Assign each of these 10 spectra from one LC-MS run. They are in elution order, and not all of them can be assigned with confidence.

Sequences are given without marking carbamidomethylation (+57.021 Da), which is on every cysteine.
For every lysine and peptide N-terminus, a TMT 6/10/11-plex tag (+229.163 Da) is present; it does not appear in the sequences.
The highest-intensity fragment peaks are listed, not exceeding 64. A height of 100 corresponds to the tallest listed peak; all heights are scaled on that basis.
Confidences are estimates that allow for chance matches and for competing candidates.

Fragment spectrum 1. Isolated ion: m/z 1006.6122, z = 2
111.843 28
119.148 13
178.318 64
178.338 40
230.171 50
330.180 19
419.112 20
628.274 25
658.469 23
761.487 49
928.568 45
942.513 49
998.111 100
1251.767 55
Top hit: AKVLHEDKQTR
P(correct): 60%
Next best: anything else (40%)
Assigned peaks:
111.843 28 unassigned
119.148 13 unassigned
178.318 64 unassigned
178.338 40 unassigned
230.171 50 tag ion
330.180 19 unassigned
419.112 20 unassigned
628.274 25 unassigned
658.469 23 b2
761.487 49 y4
928.568 45 unassigned
942.513 49 unassigned
998.111 100 prec-NH3++
1251.767 55 b7

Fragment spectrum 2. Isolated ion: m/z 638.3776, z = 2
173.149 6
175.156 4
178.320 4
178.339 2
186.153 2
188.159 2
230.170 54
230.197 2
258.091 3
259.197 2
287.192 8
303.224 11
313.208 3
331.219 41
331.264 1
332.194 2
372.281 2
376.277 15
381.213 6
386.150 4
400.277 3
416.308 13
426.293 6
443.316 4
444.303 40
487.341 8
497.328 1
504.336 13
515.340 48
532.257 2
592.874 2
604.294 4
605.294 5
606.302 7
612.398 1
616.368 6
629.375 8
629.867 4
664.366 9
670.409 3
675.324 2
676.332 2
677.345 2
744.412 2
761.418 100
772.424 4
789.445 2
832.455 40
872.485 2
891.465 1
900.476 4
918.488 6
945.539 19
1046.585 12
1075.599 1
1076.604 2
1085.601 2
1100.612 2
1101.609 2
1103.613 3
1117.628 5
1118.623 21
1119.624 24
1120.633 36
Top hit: TIAPCQK
P(correct): 99%
Next best: nothing close
Chemical formula: C50[13C]8H100N12[15N]2O15S
Assigned peaks:
173.149 6 unassigned
175.156 4 unassigned
178.320 4 unassigned
178.339 2 unassigned
186.153 2 unassigned
188.159 2 unassigned
230.170 54 tag ion
230.197 2 unassigned
258.091 3 int(PC)
259.197 2 unassigned
287.192 8 unassigned
303.224 11 a1
313.208 3 unassigned
331.219 41 b1
331.264 1 unassigned
332.194 2 unassigned
372.281 2 unassigned
376.277 15 y1
381.213 6 y4++
386.150 4 int(PCQ)
400.277 3 unassigned
416.308 13 a2
426.293 6 b2-H2O
443.316 4 unassigned
444.303 40 b2
487.341 8 a3
497.328 1 b3-H2O
504.336 13 y2
515.340 48 b3
532.257 2 unassigned
592.874 2 unassigned
604.294 4 unassigned
605.294 5 unassigned
606.302 7 unassigned
612.398 1 b4
616.368 6 unassigned
629.375 8 prec-H2O++
629.867 4 prec-NH3++
664.366 9 y3
670.409 3 unassigned
675.324 2 unassigned
676.332 2 unassigned
677.345 2 unassigned
744.412 2 unassigned
761.418 100 y4
772.424 4 b5
789.445 2 unassigned
832.455 40 y5
872.485 2 a6
891.465 1 unassigned
900.476 4 b6
918.488 6 unassigned
945.539 19 y6
1046.585 12 unassigned
1075.599 1 unassigned
1076.604 2 unassigned
1085.601 2 unassigned
1100.612 2 unassigned
1101.609 2 unassigned
1103.613 3 unassigned
1117.628 5 unassigned
1118.623 21 unassigned
1119.624 24 unassigned
1120.633 36 unassigned

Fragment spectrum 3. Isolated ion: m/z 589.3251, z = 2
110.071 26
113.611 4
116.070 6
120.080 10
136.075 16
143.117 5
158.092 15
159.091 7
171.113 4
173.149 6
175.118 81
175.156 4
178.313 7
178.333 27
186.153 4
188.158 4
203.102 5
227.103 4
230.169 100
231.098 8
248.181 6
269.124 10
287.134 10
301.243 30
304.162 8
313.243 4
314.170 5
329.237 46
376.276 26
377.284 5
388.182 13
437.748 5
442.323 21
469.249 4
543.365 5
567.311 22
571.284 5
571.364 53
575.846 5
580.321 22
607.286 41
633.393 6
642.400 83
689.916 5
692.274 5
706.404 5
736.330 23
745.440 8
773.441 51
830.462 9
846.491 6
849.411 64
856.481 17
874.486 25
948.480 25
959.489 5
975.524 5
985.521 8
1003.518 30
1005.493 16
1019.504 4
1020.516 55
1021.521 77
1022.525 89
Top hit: VLEAMTER
P(correct): 99%
Next best: nothing close
Chemical formula: C47[13C]4H89N12[15N]O16S
Assigned peaks:
110.071 26 unassigned
113.611 4 unassigned
116.070 6 unassigned
120.080 10 unassigned
136.075 16 unassigned
143.117 5 unassigned
158.092 15 y1-NH3
159.091 7 unassigned
171.113 4 unassigned
173.149 6 unassigned
175.118 81 y1
175.156 4 unassigned
178.313 7 unassigned
178.333 27 unassigned
186.153 4 unassigned
188.158 4 unassigned
203.102 5 int(TE-CO)
227.103 4 unassigned
230.169 100 tag ion
231.098 8 int(TE)
248.181 6 unassigned
269.124 10 unassigned
287.134 10 y2-NH3
301.243 30 a1
304.162 8 y2
313.243 4 unassigned
314.170 5 int(LEA)
329.237 46 b1
376.276 26 unassigned
377.284 5 unassigned
388.182 13 y3-NH3
437.748 5 unassigned
442.323 21 b2
469.249 4 unassigned
543.365 5 a3
567.311 22 unassigned
571.284 5 unassigned
571.364 53 b3
575.846 5 unassigned
580.321 22 prec-H2O++
607.286 41 y5
633.393 6 unassigned
642.400 83 b4
689.916 5 unassigned
692.274 5 unassigned
706.404 5 unassigned
736.330 23 y6
745.440 8 a5
773.441 51 b5
830.462 9 unassigned
846.491 6 a6
849.411 64 y7
856.481 17 b6-H2O
874.486 25 b6
948.480 25 unassigned
959.489 5 unassigned
975.524 5 unassigned
985.521 8 b7-H2O
1003.518 30 unassigned
1005.493 16 unassigned
1019.504 4 unassigned
1020.516 55 unassigned
1021.521 77 unassigned
1022.525 89 unassigned

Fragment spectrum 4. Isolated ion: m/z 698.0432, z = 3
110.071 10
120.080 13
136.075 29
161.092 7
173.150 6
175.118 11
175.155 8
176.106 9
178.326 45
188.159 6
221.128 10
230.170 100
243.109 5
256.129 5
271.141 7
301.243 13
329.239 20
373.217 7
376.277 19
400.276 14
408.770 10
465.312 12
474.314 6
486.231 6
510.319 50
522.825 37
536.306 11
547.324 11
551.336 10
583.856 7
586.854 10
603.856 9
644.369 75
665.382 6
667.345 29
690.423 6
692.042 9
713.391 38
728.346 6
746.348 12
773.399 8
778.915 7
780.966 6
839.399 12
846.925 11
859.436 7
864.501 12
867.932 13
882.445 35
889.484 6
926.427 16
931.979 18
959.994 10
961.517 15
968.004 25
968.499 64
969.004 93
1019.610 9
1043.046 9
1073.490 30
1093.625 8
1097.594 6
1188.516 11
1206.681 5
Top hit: VAFKDFSGDMCK
P(correct): 99%
Next best: nothing close
Chemical formula: C85[13C]12H153N18[15N]3O25S2
Assigned peaks:
110.071 10 unassigned
120.080 13 F immonium
136.075 29 unassigned
161.092 7 unassigned
173.150 6 unassigned
175.118 11 unassigned
175.155 8 unassigned
176.106 9 unassigned
178.326 45 unassigned
188.159 6 unassigned
221.128 10 unassigned
230.170 100 tag ion
243.109 5 unassigned
256.129 5 unassigned
271.141 7 unassigned
301.243 13 a1
329.239 20 b1
373.217 7 unassigned
376.277 19 y1
400.276 14 b2
408.770 10 unassigned
465.312 12 unassigned
474.314 6 unassigned
486.231 6 unassigned
510.319 50 b5++
522.825 37 unassigned
536.306 11 y2
547.324 11 unassigned
551.336 10 unassigned
583.856 7 b6++
586.854 10 unassigned
603.856 9 unassigned
644.369 75 unassigned
665.382 6 unassigned
667.345 29 y3
690.423 6 unassigned
692.042 9 prec-H2O+++
713.391 38 b9++
728.346 6 unassigned
746.348 12 unassigned
773.399 8 y9++
778.915 7 b10++
780.966 6 unassigned
839.399 12 y5
846.925 11 y10++
859.436 7 unassigned
864.501 12 unassigned
867.932 13 unassigned
882.445 35 y11++
889.484 6 unassigned
926.427 16 y6
931.979 18 unassigned
959.994 10 unassigned
961.517 15 unassigned
968.004 25 unassigned
968.499 64 unassigned
969.004 93 unassigned
1019.610 9 unassigned
1043.046 9 unassigned
1073.490 30 y7
1093.625 8 unassigned
1097.594 6 unassigned
1188.516 11 y8
1206.681 5 unassigned

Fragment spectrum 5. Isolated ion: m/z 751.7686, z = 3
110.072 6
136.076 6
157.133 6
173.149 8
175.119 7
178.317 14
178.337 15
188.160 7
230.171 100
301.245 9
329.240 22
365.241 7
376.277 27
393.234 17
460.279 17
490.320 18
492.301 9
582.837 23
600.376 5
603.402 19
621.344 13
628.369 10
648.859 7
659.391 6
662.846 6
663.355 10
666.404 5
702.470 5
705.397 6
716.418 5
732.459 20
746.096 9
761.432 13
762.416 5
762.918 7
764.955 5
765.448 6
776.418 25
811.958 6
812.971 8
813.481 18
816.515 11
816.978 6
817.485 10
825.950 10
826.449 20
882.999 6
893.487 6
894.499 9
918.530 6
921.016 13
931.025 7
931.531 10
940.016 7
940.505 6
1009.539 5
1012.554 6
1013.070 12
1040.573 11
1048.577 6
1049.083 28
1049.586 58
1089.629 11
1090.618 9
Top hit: YVEAKDCLNVLNK
P(correct): 99%
Next best: nothing close
Chemical formula: C92[13C]12H172N21[15N]3O28S
Assigned peaks:
110.072 6 unassigned
136.076 6 Y immonium
157.133 6 unassigned
173.149 8 unassigned
175.119 7 unassigned
178.317 14 unassigned
178.337 15 unassigned
188.160 7 unassigned
230.171 100 tag ion
301.245 9 unassigned
329.240 22 unassigned
365.241 7 a1
376.277 27 y1
393.234 17 b1
460.279 17 unassigned
490.320 18 y2
492.301 9 b2
582.837 23 b6++
600.376 5 unassigned
603.402 19 y3
621.344 13 b3
628.369 10 unassigned
648.859 7 unassigned
659.391 6 unassigned
662.846 6 b7++
663.355 10 unassigned
666.404 5 unassigned
702.470 5 y4
705.397 6 unassigned
716.418 5 unassigned
732.459 20 unassigned
746.096 9 prec-NH3+++
761.432 13 unassigned
762.416 5 unassigned
762.918 7 unassigned
764.955 5 unassigned
765.448 6 unassigned
776.418 25 b9++
811.958 6 unassigned
812.971 8 unassigned
813.481 18 unassigned
816.515 11 y5
816.978 6 y10++
817.485 10 y10++ isotope
825.950 10 b10++
826.449 20 b10++ isotope
882.999 6 unassigned
893.487 6 unassigned
894.499 9 unassigned
918.530 6 unassigned
921.016 13 unassigned
931.025 7 unassigned
931.531 10 unassigned
940.016 7 unassigned
940.505 6 unassigned
1009.539 5 unassigned
1012.554 6 unassigned
1013.070 12 unassigned
1040.573 11 unassigned
1048.577 6 unassigned
1049.083 28 unassigned
1049.586 58 unassigned
1089.629 11 y7
1090.618 9 unassigned

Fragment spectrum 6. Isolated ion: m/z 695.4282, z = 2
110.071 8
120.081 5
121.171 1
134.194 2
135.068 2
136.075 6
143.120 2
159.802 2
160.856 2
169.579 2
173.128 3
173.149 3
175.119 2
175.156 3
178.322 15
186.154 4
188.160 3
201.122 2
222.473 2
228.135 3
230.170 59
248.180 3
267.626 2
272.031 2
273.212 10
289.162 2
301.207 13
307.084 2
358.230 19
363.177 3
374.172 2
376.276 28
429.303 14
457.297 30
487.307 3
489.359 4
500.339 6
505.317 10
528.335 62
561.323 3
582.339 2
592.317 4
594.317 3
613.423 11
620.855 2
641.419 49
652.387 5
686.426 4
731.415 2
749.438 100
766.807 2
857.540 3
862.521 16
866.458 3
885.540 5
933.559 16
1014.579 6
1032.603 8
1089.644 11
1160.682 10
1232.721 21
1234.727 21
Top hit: AGVALPFEK
P(correct): 99%
Next best: nothing close
Chemical formula: C60[13C]8H110N12[15N]2O16
Assigned peaks:
110.071 8 unassigned
120.081 5 F immonium
121.171 1 unassigned
134.194 2 unassigned
135.068 2 unassigned
136.075 6 unassigned
143.120 2 unassigned
159.802 2 unassigned
160.856 2 unassigned
169.579 2 unassigned
173.128 3 unassigned
173.149 3 unassigned
175.119 2 unassigned
175.156 3 unassigned
178.322 15 unassigned
186.154 4 unassigned
188.160 3 unassigned
201.122 2 unassigned
222.473 2 unassigned
228.135 3 int(GVA)
230.170 59 tag ion
248.180 3 unassigned
267.626 2 unassigned
272.031 2 unassigned
273.212 10 a1
289.162 2 unassigned
301.207 13 b1
307.084 2 unassigned
358.230 19 b2
363.177 3 unassigned
374.172 2 int(PFE)
376.276 28 y1
429.303 14 a3
457.297 30 b3
487.307 3 y2-H2O
489.359 4 unassigned
500.339 6 a4
505.317 10 y2
528.335 62 b4
561.323 3 unassigned
582.339 2 unassigned
592.317 4 unassigned
594.317 3 unassigned
613.423 11 a5
620.855 2 unassigned
641.419 49 b5
652.387 5 y3
686.426 4 prec-H2O++
731.415 2 unassigned
749.438 100 y4
766.807 2 unassigned
857.540 3 a7
862.521 16 y5
866.458 3 unassigned
885.540 5 b7
933.559 16 y6
1014.579 6 b8
1032.603 8 unassigned
1089.644 11 y8
1160.682 10 unassigned
1232.721 21 unassigned
1234.727 21 unassigned

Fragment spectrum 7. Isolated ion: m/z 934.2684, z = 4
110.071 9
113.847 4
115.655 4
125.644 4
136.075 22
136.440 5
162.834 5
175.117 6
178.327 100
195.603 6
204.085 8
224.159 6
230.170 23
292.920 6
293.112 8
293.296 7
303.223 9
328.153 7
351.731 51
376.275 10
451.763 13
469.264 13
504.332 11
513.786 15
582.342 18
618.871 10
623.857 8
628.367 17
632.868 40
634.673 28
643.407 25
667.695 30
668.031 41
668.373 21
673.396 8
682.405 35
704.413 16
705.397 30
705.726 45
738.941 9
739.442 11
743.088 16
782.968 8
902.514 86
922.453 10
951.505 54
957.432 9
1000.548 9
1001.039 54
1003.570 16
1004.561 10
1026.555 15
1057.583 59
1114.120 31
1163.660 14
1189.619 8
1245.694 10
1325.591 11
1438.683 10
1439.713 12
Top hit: KKPEDSPSDDDVLIVYELTPTAEQK
P(correct): 99%
Next best: nothing close
Chemical formula: C155[13C]16H277N33[15N]4O54
Assigned peaks:
110.071 9 unassigned
113.847 4 unassigned
115.655 4 unassigned
125.644 4 unassigned
136.075 22 Y immonium
136.440 5 unassigned
162.834 5 unassigned
175.117 6 unassigned
178.327 100 unassigned
195.603 6 unassigned
204.085 8 unassigned
224.159 6 unassigned
230.170 23 tag ion
292.920 6 unassigned
293.112 8 int(YE)
293.296 7 unassigned
303.223 9 unassigned
328.153 7 unassigned
351.731 51 unassigned
376.275 10 y1
451.763 13 y6++
469.264 13 unassigned
504.332 11 y2
513.786 15 unassigned
582.342 18 unassigned
618.871 10 unassigned
623.857 8 unassigned
628.367 17 unassigned
632.868 40 unassigned
634.673 28 b11+++
643.407 25 b5++
667.695 30 b12+++
668.031 41 b12+++ isotope
668.373 21 unassigned
673.396 8 unassigned
682.405 35 unassigned
704.413 16 y4
705.397 30 b13+++
705.726 45 b13+++ isotope
738.941 9 unassigned
739.442 11 unassigned
743.088 16 b14+++
782.968 8 unassigned
902.514 86 y6
922.453 10 unassigned
951.505 54 b11++
957.432 9 unassigned
1000.548 9 unassigned
1001.039 54 b12++
1003.570 16 y7
1004.561 10 unassigned
1026.555 15 unassigned
1057.583 59 b13++
1114.120 31 b14++
1163.660 14 b15++
1189.619 8 unassigned
1245.694 10 y9
1325.591 11 unassigned
1438.683 10 unassigned
1439.713 12 unassigned

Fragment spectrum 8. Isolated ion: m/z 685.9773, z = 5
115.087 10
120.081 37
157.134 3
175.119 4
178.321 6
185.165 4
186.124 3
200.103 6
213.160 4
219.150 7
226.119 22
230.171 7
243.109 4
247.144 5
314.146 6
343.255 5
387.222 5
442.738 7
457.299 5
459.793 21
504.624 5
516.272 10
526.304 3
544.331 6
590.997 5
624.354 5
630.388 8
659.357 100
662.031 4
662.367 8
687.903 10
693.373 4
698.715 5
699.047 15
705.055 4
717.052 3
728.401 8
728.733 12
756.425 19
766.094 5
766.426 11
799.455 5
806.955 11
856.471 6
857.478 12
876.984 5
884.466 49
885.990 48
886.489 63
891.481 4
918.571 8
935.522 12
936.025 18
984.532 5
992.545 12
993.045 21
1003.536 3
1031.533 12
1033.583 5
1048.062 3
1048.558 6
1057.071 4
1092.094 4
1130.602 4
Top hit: LNSDPQFVLAQNVGTTHDLLDICLKR
P(correct): 99%
Next best: nothing close
Chemical formula: C145[13C]8H251N39[15N]2O45S
Assigned peaks:
115.087 10 unassigned
120.081 37 F immonium
157.134 3 unassigned
175.119 4 y1
178.321 6 unassigned
185.165 4 int(VL-CO)
186.124 3 unassigned
200.103 6 int(AQ)
213.160 4 int(VL)
219.150 7 int(FV-CO)
226.119 22 int(PQ)
230.171 7 tag ion
243.109 4 int(QN)
247.144 5 int(FV)
314.146 6 int(AQN)
343.255 5 b1
387.222 5 unassigned
442.738 7 unassigned
457.299 5 b2
459.793 21 y5++
504.624 5 y10+++
516.272 10 unassigned
526.304 3 unassigned
544.331 6 b3
590.997 5 y13+++
624.354 5 unassigned
630.388 8 y8++
659.357 100 b4
662.031 4 y15+++
662.367 8 y15+++ isotope
687.903 10 y9++
693.373 4 unassigned
698.715 5 unassigned
699.047 15 unassigned
705.055 4 unassigned
717.052 3 unassigned
728.401 8 y17+++
728.733 12 y17+++ isotope
756.425 19 y10++
766.094 5 y18+++
766.426 11 y18+++ isotope
799.455 5 unassigned
806.955 11 y11++
856.471 6 a6
857.478 12 y12++
876.984 5 y13-H2O++
884.466 49 b6
885.990 48 y13++
886.489 63 y13++ isotope
891.481 4 unassigned
918.571 8 y5
935.522 12 y14++
936.025 18 y14++ isotope
984.532 5 unassigned
992.545 12 y15++
993.045 21 y15++ isotope
1003.536 3 a7
1031.533 12 b7
1033.583 5 unassigned
1048.062 3 y16-NH3++
1048.558 6 y16-NH3++ isotope
1057.071 4 unassigned
1092.094 4 y17++
1130.602 4 b8

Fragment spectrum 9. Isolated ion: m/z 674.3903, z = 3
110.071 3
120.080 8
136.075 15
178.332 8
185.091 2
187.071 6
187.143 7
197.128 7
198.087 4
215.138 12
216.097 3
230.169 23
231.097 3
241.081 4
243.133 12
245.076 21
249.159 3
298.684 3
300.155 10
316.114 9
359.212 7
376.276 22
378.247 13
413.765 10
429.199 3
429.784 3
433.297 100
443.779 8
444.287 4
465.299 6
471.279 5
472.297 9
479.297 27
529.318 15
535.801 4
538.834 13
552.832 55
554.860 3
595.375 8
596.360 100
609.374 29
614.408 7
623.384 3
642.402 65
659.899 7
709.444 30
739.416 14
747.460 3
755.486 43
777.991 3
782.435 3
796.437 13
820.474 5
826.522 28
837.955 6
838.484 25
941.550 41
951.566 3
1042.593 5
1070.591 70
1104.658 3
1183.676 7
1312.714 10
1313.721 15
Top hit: EIGLLADEIEIYGK
P(correct): 99%
Next best: nothing close
Chemical formula: C87[13C]8H155N17[15N]2O28
Assigned peaks:
110.071 3 unassigned
120.080 8 unassigned
136.075 15 Y immonium
178.332 8 unassigned
185.091 2 unassigned
187.071 6 int(AD)
187.143 7 unassigned
197.128 7 unassigned
198.087 4 unassigned
215.138 12 int(EI-CO)
216.097 3 unassigned
230.169 23 tag ion
231.097 3 unassigned
241.081 4 unassigned
243.133 12 int(EI)
245.076 21 int(DE)
249.159 3 unassigned
298.684 3 y3++
300.155 10 int(LAD)
316.114 9 int(ADE)
359.212 7 b1
376.276 22 y1
378.247 13 unassigned
413.765 10 unassigned
429.199 3 int(LADE)
429.784 3 unassigned
433.297 100 y2
443.779 8 unassigned
444.287 4 unassigned
465.299 6 unassigned
471.279 5 unassigned
472.297 9 b2
479.297 27 unassigned
529.318 15 b3
535.801 4 unassigned
538.834 13 unassigned
552.832 55 unassigned
554.860 3 unassigned
595.375 8 unassigned
596.360 100 y3
609.374 29 unassigned
614.408 7 a4
623.384 3 unassigned
642.402 65 b4
659.899 7 unassigned
709.444 30 y4
739.416 14 unassigned
747.460 3 unassigned
755.486 43 b5
777.991 3 unassigned
782.435 3 unassigned
796.437 13 unassigned
820.474 5 y5-H2O
826.522 28 b6
837.955 6 unassigned
838.484 25 y5
941.550 41 b7
951.566 3 y6
1042.593 5 a8
1070.591 70 b8
1104.658 3 unassigned
1183.676 7 b9
1312.714 10 b10
1313.721 15 b10 isotope

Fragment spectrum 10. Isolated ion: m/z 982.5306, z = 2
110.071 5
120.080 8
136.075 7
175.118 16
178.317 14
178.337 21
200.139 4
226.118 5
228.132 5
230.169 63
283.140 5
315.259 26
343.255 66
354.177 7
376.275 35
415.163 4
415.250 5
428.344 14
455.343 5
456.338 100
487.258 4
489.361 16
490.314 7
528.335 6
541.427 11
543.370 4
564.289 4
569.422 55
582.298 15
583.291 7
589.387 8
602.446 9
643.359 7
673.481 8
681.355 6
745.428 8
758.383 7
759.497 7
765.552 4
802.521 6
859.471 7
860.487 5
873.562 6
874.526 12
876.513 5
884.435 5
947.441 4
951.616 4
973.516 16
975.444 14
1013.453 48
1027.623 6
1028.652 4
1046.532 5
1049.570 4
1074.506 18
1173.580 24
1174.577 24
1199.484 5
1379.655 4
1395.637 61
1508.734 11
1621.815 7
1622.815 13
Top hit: LLIPVADGMNEMYLR
P(correct): 99%
Next best: nothing close
Chemical formula: C85[13C]4H147N20[15N]O24S2
Assigned peaks:
110.071 5 unassigned
120.080 8 unassigned
136.075 7 Y immonium
175.118 16 y1
178.317 14 unassigned
178.337 21 unassigned
200.139 4 unassigned
226.118 5 unassigned
228.132 5 unassigned
230.169 63 tag ion
283.140 5 unassigned
315.259 26 a1
343.255 66 b1
354.177 7 unassigned
376.275 35 unassigned
415.163 4 unassigned
415.250 5 unassigned
428.344 14 a2
455.343 5 unassigned
456.338 100 b2
487.258 4 unassigned
489.361 16 unassigned
490.314 7 unassigned
528.335 6 unassigned
541.427 11 a3
543.370 4 unassigned
564.289 4 unassigned
569.422 55 b3
582.298 15 y4
583.291 7 unassigned
589.387 8 unassigned
602.446 9 unassigned
643.359 7 unassigned
673.481 8 unassigned
681.355 6 unassigned
745.428 8 unassigned
758.383 7 unassigned
759.497 7 unassigned
765.552 4 b5
802.521 6 unassigned
859.471 7 unassigned
860.487 5 unassigned
873.562 6 unassigned
874.526 12 unassigned
876.513 5 unassigned
884.435 5 unassigned
947.441 4 unassigned
951.616 4 b7
973.516 16 prec-H2O++
975.444 14 unassigned
1013.453 48 y8
1027.623 6 unassigned
1028.652 4 unassigned
1046.532 5 unassigned
1049.570 4 unassigned
1074.506 18 unassigned
1173.580 24 unassigned
1174.577 24 unassigned
1199.484 5 unassigned
1379.655 4 unassigned
1395.637 61 y12
1508.734 11 y13
1621.815 7 y14
1622.815 13 y14 isotope

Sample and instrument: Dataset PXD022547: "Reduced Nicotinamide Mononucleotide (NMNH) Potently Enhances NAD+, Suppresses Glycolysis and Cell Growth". This sample is of Homo sapiens origin. Proteins extracted in 8 M urea, reduced, alkylated, trypsin digested 14 h, TMT sixplex labelled, pooled, desalted, HPLC fractionated; nano-LC-MS/MS on Orbitrap Fusion Lumos in data-dependent acquisition. Peptides were generated by digestion with trypsin. Spectra from Orbitrap Fusion Lumos, fragmentation method HCD.